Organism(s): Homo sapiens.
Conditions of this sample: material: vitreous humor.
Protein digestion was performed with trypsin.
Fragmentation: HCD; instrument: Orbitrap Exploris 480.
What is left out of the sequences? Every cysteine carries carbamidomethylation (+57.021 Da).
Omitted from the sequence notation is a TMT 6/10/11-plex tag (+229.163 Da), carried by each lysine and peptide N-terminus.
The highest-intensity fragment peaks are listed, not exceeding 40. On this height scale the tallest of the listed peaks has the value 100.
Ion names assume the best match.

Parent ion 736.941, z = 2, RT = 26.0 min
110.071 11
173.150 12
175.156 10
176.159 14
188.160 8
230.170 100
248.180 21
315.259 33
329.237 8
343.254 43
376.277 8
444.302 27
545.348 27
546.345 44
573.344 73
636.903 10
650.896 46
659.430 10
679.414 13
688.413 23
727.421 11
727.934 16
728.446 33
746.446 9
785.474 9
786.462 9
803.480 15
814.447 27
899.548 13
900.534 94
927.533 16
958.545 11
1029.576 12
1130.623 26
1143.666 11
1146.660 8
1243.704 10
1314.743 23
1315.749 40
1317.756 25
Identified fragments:
546.35	y(3) +KGP[Oxidation]
659.43	y(4) +I
803.48	y(6) +GS
900.53	y(7) +P
1029.58	y(8) +E
1130.62	y(9) +T
343.25	b(1) +L
444.30	b(2) +T
573.34	b(3) +E
727.42	b(5) +PG
814.45	b(6) +S
927.53	b(7) +I
728.45	y(5)-H2O
785.47	y(6)-H2O
786.46	y(6)-NH3
315.26	a(1)
545.35	a(3)
727.93	precursor-H2O++
230.17	intact tag
Candidate: LTEPGSIKGP[Oxidation]
Match confidence: likely, 65%